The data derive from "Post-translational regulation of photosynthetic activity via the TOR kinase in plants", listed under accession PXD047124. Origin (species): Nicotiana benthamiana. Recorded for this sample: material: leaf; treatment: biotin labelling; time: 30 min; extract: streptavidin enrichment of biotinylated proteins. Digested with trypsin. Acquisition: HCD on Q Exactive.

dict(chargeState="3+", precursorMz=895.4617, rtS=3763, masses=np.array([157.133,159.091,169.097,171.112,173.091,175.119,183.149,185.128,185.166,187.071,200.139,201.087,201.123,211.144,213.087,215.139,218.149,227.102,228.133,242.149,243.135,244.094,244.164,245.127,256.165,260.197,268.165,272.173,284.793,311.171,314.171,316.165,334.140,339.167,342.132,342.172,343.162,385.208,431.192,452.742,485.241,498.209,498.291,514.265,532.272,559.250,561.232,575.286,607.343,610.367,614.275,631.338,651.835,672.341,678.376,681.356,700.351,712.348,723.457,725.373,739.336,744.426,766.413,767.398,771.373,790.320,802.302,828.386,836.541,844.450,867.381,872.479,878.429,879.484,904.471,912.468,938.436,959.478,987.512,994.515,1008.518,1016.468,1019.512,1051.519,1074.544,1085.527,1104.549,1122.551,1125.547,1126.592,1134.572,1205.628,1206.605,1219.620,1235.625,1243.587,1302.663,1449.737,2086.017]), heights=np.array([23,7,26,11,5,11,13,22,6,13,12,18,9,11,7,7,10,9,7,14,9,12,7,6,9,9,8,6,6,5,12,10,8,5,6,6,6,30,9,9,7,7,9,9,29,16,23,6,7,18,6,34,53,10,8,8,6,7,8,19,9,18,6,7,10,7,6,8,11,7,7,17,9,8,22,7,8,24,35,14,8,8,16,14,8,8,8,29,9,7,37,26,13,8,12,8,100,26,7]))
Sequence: AIAEIQFADYIFPAFDQIVNEAAK
Match confidence: 99%
Mods: none
Chemical formula: C126H186N28O37
Monoisotopic mass: 2683.3534 Da
Precursor mass error: +3.7 ppm
Matched intensity: 61%
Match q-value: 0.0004
Neutral mass: 2683.363 Da
Residues whose order the peaks leave open: A1-I2, Q6-A8, N20-A22, A23-K24
Labelled peaks: 1302.663 y_12, 651.835 y_12++, 1134.572 y_10, 987.512 y_9, 631.338 y_6, 385.208 b_4, 532.272 y_5, 1122.551 b_10, 1205.628 y_11, 169.097 internal PA, 1449.737 y_13, 959.478 b_9, 157.133 a_2, 185.128 b_2, 725.373 y_13++, 744.426 y_7, 201.087 internal AE, 872.479 y_8, 559.250 internal PAFDQ, 242.149 internal IQ, 1206.605 y_21-NH3++, 187.071 internal AD, 244.094 internal DQ, 314.171 internal IAE, 200.139 y_2-H2O, 1235.625 b_11, 218.149 y_2, 316.165 internal FPA, 498.291 b_5, 256.165 b_3, 201.123 y_2-NH3, 514.265 y_5-H2O, 431.192 internal PAFD, 243.135 internal EI, 1085.527 y_19-NH3++, 334.140 internal FAD, 1104.549 b_10-H2O, 844.450 b_8, 215.139 internal EI-CO, 245.127 internal FP, 343.162 internal VNE, 173.091 internal AE-CO